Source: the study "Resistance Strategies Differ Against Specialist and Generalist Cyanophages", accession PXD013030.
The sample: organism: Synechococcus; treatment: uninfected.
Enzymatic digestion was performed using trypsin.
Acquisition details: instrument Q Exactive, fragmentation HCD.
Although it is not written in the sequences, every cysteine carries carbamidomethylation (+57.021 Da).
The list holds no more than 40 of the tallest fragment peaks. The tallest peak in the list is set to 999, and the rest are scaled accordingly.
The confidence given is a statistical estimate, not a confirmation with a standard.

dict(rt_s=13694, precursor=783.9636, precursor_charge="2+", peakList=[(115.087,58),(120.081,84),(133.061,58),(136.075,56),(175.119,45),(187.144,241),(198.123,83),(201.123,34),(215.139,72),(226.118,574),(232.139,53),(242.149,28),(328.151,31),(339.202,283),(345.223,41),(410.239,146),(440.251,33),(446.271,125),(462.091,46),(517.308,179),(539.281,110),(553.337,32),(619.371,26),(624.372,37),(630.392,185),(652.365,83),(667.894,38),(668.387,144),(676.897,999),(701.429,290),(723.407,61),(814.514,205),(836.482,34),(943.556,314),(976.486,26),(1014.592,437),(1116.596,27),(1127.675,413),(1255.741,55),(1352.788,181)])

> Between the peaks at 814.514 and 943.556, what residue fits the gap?
The residue mass of glutamate (E) is 129.043, which matches the gap of 129.042.

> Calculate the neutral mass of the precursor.
Using (m/z − 1.00728) × 2, the mass is 1565.913 Da.

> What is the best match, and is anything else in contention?
  TLPQLAELALATLGR | 0.99

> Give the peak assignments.
676.897 → y13^2+
226.118 → internal PQ
1014.592 → y10
1127.675 → y11
943.556 → y9
701.429 → y7
339.202 → internal LPQ
187.144 → a2
814.514 → y8
630.392 → y6
1352.788 → y13
517.308 → y5
410.239 → internal PQLA
668.387 → y13-NH3^2+
446.271 → y4
539.281 → internal PQLAE
652.365 → internal PQLAEL
198.123 → internal PQ-CO
215.139 → b2
1255.741 → y12
232.139 → y2
175.119 → y1
345.223 → y3
667.894 → y13-H2O^2+
624.372 → b6
440.251 → b4
553.337 → b5
242.149 → internal QL
619.371 → y12-H2O^2+

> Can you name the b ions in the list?
b2, b4, b5 and b6.